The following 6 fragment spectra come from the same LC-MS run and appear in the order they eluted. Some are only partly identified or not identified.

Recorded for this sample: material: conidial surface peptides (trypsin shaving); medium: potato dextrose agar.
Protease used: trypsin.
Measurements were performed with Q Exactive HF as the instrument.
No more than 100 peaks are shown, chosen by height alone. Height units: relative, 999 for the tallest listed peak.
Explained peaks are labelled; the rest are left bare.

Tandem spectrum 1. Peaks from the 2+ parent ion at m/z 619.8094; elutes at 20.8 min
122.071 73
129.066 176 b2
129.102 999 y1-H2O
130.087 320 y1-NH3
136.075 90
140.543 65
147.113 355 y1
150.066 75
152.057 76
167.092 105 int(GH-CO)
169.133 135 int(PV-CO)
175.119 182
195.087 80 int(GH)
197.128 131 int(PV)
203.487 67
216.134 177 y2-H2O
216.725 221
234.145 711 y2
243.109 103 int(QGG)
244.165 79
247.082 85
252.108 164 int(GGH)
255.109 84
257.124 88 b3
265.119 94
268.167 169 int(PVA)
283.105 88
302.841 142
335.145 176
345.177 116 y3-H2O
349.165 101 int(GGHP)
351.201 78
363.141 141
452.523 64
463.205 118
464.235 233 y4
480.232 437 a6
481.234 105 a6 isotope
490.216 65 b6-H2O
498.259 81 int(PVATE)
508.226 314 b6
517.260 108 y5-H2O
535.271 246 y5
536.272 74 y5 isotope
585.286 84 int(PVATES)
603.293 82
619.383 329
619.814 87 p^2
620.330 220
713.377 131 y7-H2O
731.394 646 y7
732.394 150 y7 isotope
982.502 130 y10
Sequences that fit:
- GAQGGHPVATESK: 99%
Formula: C51H83N17O19
Bonds covered: 7 of 12
Precursor neutral mass: 1237.604 Da

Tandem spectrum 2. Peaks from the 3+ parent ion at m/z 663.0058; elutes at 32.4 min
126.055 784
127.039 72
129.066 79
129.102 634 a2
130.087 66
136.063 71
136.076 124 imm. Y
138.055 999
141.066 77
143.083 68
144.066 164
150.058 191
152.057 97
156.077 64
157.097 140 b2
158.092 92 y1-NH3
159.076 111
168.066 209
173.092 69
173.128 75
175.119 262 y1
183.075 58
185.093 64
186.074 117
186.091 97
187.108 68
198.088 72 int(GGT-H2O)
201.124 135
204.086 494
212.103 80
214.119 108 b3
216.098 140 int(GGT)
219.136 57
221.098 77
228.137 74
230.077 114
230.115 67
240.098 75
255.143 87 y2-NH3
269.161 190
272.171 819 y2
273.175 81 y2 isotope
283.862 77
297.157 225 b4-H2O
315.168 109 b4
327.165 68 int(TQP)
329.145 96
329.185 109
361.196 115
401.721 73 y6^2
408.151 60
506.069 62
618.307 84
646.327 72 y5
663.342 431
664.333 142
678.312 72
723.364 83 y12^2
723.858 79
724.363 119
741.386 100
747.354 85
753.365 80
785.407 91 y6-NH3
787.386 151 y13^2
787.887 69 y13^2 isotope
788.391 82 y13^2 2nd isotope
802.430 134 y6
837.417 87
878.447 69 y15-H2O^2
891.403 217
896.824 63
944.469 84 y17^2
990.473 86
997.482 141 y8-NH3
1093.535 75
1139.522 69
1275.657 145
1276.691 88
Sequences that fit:
- VGGTVQTTTQPDRPNYPR: 99%
Formula: C84H135N27O29
Bonds covered: 10 of 17
Precursor neutral mass: 1985.996 Da

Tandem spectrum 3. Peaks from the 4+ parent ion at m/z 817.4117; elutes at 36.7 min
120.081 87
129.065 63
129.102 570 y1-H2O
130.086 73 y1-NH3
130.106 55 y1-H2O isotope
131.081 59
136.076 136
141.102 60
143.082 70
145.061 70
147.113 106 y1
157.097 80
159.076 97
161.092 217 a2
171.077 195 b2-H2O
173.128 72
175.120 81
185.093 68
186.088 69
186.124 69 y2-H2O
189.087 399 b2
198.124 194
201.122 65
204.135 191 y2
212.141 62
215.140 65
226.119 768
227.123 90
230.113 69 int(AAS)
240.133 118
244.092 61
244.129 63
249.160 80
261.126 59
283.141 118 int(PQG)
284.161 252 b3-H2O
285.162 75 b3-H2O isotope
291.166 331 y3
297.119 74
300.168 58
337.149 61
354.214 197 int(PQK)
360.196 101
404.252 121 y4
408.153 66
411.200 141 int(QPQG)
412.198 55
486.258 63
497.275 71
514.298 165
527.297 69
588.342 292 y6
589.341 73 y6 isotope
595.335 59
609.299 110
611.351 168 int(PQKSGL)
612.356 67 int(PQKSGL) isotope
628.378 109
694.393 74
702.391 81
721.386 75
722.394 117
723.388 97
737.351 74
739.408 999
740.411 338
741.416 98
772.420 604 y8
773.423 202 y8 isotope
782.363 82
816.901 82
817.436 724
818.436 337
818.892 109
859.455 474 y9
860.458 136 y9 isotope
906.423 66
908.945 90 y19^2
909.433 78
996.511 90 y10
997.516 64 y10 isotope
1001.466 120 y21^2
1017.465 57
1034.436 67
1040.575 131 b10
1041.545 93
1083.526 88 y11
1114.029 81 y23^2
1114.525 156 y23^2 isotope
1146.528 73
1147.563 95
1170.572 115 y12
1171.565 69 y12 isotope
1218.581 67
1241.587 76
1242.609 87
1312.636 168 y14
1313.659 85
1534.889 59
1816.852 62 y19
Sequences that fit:
- TSIPQKSGLQPQGQSTSTQAASSHSPSPSLSGK: 90%
Formula: C135H224N42O52
Bonds covered: 15 of 32
Precursor neutral mass: 3265.618 Da

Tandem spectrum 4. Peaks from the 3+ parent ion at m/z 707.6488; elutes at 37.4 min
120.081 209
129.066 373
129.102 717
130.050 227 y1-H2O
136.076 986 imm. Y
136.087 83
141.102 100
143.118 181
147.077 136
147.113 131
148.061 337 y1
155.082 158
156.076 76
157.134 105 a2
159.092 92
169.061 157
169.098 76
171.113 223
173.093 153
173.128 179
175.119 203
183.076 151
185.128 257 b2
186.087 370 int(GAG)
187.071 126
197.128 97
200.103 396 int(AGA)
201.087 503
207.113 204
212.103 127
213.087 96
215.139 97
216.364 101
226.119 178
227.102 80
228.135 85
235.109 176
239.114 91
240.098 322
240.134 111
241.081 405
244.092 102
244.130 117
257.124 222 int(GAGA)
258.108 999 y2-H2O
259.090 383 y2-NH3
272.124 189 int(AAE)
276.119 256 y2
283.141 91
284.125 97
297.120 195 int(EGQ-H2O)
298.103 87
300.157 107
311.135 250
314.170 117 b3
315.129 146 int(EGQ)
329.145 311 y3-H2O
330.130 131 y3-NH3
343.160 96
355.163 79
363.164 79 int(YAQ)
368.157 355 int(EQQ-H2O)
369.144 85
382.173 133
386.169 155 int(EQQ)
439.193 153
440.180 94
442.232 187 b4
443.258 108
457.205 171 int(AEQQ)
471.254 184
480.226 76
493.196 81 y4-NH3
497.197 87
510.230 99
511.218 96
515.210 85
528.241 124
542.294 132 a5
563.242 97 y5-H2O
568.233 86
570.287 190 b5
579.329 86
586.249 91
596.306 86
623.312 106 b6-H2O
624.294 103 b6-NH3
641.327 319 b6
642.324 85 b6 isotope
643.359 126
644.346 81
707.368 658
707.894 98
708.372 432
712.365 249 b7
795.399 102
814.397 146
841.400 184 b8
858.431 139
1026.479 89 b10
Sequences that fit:
- IAEQQAAEGQEGAGAEAYAQE: 50%
- LAEQQAAEGQEGAGAEAYAQE: 50%
The I/L forms fit the peaks equally well.
Precursor neutral mass: 2119.925 Da

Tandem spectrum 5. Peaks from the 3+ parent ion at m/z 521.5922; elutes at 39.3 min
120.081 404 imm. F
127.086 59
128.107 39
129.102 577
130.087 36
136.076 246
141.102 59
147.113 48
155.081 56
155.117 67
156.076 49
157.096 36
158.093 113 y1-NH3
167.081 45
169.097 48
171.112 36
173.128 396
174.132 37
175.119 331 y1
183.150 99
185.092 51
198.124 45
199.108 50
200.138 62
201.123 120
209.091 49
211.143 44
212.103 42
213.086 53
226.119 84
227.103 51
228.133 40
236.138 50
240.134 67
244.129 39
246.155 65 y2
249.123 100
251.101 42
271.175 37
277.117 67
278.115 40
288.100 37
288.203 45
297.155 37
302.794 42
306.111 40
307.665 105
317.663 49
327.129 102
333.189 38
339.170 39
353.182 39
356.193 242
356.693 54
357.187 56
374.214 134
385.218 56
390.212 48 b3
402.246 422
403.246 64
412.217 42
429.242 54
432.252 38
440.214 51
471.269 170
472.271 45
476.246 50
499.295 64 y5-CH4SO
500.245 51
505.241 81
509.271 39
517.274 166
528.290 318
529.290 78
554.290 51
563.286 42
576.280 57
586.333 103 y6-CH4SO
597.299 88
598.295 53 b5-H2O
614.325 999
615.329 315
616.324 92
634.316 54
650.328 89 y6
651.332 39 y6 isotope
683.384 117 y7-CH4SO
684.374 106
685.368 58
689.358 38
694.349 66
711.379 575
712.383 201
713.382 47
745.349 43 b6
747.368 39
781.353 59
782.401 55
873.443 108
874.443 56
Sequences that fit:
- KFNPEEAPSGM[+15.9949]LAR: 65%
- KFNPEEAPSGM[+15.9949]IAR: 25%
The I/L forms fit the peaks equally well.
Precursor neutral mass: 1561.755 Da

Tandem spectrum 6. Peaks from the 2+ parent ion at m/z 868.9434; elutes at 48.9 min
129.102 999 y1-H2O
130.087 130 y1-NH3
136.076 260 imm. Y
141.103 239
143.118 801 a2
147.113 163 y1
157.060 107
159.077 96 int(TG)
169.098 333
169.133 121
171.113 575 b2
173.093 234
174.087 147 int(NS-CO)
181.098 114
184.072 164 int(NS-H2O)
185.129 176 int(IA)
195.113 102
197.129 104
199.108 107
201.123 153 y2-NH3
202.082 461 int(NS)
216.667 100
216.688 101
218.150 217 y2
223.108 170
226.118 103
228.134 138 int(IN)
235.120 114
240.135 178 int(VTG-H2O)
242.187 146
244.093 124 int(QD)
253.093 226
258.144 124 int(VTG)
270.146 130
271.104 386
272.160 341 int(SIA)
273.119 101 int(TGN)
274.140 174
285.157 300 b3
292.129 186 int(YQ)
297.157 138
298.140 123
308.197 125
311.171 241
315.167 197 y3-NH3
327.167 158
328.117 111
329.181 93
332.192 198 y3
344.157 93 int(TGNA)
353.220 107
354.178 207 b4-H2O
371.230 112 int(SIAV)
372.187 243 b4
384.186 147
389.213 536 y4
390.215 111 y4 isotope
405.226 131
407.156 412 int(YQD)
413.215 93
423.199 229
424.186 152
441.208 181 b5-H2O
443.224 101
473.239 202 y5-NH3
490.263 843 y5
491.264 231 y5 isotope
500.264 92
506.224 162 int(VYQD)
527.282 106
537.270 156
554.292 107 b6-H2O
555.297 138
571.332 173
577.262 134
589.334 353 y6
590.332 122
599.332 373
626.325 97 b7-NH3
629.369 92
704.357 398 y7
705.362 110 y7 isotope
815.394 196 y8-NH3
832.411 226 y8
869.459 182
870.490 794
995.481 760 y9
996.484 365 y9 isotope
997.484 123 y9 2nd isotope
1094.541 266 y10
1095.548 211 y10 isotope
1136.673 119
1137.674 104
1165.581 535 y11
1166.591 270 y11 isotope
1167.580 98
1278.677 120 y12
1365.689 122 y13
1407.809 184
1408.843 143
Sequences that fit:
- GINSSIAVYQDVTGNAK: 99%
Formula: C74H121N21O27
Bonds covered: 15 of 16
Precursor neutral mass: 1735.872 Da